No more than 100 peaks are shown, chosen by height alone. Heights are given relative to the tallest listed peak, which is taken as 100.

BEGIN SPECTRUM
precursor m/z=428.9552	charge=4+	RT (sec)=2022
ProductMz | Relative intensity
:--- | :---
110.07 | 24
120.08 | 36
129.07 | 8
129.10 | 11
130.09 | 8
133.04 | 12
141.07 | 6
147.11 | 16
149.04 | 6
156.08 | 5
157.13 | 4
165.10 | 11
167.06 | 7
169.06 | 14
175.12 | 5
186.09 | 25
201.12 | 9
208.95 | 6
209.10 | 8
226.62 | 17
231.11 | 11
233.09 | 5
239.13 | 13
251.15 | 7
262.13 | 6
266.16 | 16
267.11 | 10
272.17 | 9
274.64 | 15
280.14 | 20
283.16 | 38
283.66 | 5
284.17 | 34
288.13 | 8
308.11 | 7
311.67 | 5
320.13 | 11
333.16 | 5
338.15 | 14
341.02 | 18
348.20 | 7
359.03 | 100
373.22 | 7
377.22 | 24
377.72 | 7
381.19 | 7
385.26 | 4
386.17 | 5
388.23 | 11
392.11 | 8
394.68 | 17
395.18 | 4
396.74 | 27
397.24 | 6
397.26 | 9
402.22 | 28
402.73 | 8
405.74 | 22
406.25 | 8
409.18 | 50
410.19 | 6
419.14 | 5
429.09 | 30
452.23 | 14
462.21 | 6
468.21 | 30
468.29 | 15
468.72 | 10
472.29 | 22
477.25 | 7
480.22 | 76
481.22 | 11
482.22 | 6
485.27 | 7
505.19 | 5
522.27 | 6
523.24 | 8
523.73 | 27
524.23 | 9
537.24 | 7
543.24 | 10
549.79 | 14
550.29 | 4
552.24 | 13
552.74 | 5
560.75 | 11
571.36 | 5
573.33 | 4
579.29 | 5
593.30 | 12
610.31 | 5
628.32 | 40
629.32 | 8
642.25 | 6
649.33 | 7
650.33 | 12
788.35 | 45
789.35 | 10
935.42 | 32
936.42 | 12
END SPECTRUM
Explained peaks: 147.11 = y1 +K | 284.17 = y2 +H | 397.26 = y3 +L | 468.29 = y4 +A | 628.32 = y5 +C[+57.0215] | 788.35 = y6 +C[+57.0215] | 394.68 = y6^2 | 935.42 = y7 +F | 468.21 = y7^2 | 560.75 = y9^2 +GQ | 280.14 = b3 +AAH | 409.18 = b4 +E | 480.22 = b5 +A | 593.30 = b6 +L | 650.33 = b7 +G | 129.10 = y1-H2O | 130.09 = y1-NH3 | 266.16 = y2-H2O | 386.17 = y6-NH3^2 | 523.73 = y8-NH3^2 | 552.24 = y9-NH3^2 | 262.13 = b3-H2O | 462.21 = b5-H2O | 381.19 = a4 | 452.23 = a5 | 186.09 = int GQ | 209.10 = int AH | 251.15 = int LH | 267.11 = int HE | 308.11 = int FC[+57.0215] | 320.13 = int AHE-H2O | 333.16 = int GQF | 338.15 = int AHE | 392.11 = int C[+57.0215]C[+57.0215]A | 482.22 = int C[+57.0215]ALH | 505.19 = int C[+57.0215]C[+57.0215]AL | 110.07 = imm(H) | 120.08 = imm(F) | 133.04 = imm(C(cam)) | 395.18 = y6^2 M+1 | 410.19 = b4 M+1 | 468.72 = y7^2 M+1 | 481.22 = b5 M+1 | 524.23 = y8-NH3^2 M+1 | 552.74 = y9-NH3^2 M+1 | 629.32 = y5 M+1 | 789.35 = y6 M+1 | 936.42 = y7 M+1
Suggested sequence: AAHEALGQFC[+57.0215]C[+57.0215]ALHK
Estimated probability: 99%
Formula: C73H113N23O21S2 | Error: -0.3 ppm | Explained intensity: 55% | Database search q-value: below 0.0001 | Protein match: Importin-4 (IPO4, Q8TEX9) | Protein positions: 716-730 | Protein's organism: Homo sapiens | Measured neutral mass: 1711.792 Da | Order not fixed by the main ion series: A1-H3

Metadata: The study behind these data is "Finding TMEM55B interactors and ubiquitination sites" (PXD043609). Sample species: Homo sapiens. Sample details: strain: U2OS; material: cells; genotype: overexpression of TMEM55B-GFP; extract: GFP immunoprecipitation, gel bands. Proteins were subjected to digestion with trypsin. Acquisition details: instrument Orbitrap Fusion Lumos, fragmentation HCD.